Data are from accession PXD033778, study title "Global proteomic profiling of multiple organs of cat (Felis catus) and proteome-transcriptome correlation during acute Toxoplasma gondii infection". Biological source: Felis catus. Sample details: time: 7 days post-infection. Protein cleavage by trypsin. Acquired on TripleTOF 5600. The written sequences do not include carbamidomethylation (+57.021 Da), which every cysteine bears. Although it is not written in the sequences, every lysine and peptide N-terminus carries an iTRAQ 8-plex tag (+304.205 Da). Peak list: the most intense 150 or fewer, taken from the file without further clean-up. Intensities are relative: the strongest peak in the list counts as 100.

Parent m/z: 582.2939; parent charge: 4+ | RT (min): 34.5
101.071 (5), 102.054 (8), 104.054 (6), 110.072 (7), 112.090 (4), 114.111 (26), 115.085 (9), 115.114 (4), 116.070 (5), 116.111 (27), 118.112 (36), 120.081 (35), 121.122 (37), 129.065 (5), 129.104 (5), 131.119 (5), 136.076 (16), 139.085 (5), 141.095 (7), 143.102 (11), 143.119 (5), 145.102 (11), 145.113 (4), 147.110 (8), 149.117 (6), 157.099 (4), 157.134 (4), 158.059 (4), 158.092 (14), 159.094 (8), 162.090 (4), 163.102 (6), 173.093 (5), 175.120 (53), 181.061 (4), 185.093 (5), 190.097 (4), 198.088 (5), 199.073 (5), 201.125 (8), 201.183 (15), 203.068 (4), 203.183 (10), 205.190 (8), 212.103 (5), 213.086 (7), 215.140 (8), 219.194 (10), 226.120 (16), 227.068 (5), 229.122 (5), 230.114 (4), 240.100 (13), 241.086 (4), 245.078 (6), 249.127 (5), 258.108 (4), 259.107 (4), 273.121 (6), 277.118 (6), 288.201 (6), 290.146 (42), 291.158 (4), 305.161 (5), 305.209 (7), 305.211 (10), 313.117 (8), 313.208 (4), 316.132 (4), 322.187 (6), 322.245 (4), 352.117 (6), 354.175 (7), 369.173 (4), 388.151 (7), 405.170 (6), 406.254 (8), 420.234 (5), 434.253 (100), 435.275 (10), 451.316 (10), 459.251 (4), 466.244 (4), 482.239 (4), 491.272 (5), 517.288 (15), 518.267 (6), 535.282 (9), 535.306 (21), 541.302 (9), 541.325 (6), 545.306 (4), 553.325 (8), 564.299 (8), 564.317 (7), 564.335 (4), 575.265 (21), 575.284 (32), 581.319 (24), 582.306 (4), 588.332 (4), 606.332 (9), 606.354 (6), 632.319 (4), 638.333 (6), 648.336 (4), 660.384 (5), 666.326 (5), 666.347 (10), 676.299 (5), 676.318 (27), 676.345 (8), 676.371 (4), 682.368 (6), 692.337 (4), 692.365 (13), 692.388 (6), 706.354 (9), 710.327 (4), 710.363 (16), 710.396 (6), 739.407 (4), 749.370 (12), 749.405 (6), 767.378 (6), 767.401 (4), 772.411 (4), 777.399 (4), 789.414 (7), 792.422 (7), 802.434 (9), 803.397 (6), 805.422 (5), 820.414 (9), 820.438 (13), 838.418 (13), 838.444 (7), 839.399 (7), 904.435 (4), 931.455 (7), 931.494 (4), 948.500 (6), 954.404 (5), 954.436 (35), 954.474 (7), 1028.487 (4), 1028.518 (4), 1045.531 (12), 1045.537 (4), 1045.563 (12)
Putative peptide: ETMTALQSDPQQQELFR
Match confidence: 99%
Modifications: only the fixed ones | Molecular formula: C92[13C]7H160N27[15N]O34S | Calculated mass: 2325.1578 Da | Precursor error: -4.8 ppm | Backbone bonds with an ion: 13 of 16 | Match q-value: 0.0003 | Organism: Felis catus | Observed mass: 2325.146 Da
What each peak is:
m/z 101.07: Q immonium
m/z 102.05: E immonium
m/z 104.05: M immonium
m/z 114.11: reporter
m/z 115.11: reporter
m/z 116.11: reporter
m/z 118.11: reporter
m/z 121.12: reporter
m/z 158.09: y1-17
m/z 175.12: y1
m/z 305.16: y2-17
m/z 305.21: tag ion
m/z 322.19: y2
m/z 406.25: a1
m/z 434.25: b1
m/z 435.28: y3
m/z 466.24: y7-17^2
m/z 482.24: internal PQQQ
m/z 517.29: b2-18
m/z 518.27: internal QELF
m/z 535.31: b2
m/z 564.32: y4
m/z 648.34: b3-18
m/z 666.35: b3
m/z 692.37: y5
m/z 749.37: b4-18
m/z 767.38: b4
m/z 802.43: y6-18
m/z 803.40: y6-17
m/z 820.41: b5-18
m/z 820.44: y6
m/z 838.42: b5
m/z 931.46: y7-17
m/z 948.50: y7
m/z 1028.52: y8-17
m/z 1045.53: y8